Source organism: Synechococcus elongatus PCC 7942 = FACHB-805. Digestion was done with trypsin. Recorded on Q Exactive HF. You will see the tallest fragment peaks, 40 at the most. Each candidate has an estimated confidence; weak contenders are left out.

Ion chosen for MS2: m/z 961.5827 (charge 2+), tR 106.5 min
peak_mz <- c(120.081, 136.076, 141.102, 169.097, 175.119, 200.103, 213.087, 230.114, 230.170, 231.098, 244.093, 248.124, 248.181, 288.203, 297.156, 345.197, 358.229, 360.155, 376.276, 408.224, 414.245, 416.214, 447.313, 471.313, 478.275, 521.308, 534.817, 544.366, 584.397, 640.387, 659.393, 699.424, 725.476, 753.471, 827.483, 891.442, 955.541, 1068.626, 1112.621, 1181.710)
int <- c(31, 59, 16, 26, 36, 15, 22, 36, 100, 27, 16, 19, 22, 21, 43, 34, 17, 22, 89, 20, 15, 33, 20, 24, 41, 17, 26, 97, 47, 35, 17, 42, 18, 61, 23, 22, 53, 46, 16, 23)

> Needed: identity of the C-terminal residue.
Residue: threonine (T).

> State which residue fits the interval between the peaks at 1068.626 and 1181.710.
Spacing 113.084 -> leucine or isoleucine (L/I), residue mass 113.084.

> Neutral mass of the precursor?
Evaluating 2 × (m/z − 1.00728) gives 1921.151 Da.

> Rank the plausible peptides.
[TMT6plex]-QLIDQQLILLVPAQT (prob. 99%)

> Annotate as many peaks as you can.
230.17  cleaved tag
955.54  b6
584.40  b3
1068.63  b7
297.16  internal PAQ
699.42  b4
230.11  y2-H2O
416.21  y4
231.10  y2-NH3
471.31  b2
1181.71  b8
827.48  b5
248.12  y2
358.23  b1

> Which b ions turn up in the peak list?
b1, b2, b3, b4, b5, b6, b7 and b8.

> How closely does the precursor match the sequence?
The theoretical value, m/z 961.5798, yields a relative error of +3.0 ppm.

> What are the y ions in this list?
y2 and y4.